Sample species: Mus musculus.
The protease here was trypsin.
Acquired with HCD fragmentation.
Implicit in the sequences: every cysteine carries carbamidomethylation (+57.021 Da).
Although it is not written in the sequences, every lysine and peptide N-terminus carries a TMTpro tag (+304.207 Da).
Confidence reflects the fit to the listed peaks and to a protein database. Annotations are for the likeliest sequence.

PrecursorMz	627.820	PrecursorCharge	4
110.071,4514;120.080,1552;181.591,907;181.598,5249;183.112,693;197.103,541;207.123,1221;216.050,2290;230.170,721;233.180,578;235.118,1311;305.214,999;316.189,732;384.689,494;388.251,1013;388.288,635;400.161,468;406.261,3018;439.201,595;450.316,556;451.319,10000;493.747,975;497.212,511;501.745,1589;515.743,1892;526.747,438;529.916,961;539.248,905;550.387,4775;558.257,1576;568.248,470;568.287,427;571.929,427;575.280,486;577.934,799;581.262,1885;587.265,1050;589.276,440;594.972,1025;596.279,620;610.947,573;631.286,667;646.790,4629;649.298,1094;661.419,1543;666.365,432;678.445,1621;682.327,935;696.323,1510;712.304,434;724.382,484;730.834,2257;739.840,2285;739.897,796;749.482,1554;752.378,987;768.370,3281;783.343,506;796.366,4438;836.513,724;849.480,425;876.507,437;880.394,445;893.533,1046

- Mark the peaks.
  451.32 -> y1 | 550.39 -> y2 | 678.45 -> y3 | 749.48 -> y4 | 836.51 -> y5 | 893.53 -> y6 | 666.37 -> y10++ | 739.90 -> y11++ | 406.26 -> b1 | 649.30 -> b2 | 796.37 -> b3 | 515.74 -> b5++ | 589.28 -> b6++ | 646.79 -> b7++ | 696.32 -> b8++ | 739.84 -> b9++ | 539.25 -> b10+++ | 558.26 -> b11+++ | 880.39 -> b12++ | 587.27 -> b12+++ | 610.95 -> b13+++ | 661.42 -> y3-NH3 | 876.51 -> y6-NH3 | 631.29 -> b2-H2O | 730.83 -> b9-H2O++ | 768.37 -> a3 | 207.12 -> PH-CO internal | 235.12 -> PH internal | 400.16 -> HFD internal | 497.21 -> PHFD internal | 596.28 -> PHFDV internal | 110.07 -> H immonium | 120.08 -> F immonium | 305.21 -> intact tag

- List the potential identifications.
  #1 TY[Phospho]FPHFDVSHGSAQVK, 0.99

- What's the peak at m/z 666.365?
  m/z 666.365 corresponds to y10++, i.e. the last 10 residues (DVSHGSAQVK), charge 2+.

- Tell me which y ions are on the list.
  y1, y2, y3, y4, y5, y6, y10 and y11.

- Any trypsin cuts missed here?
  None present.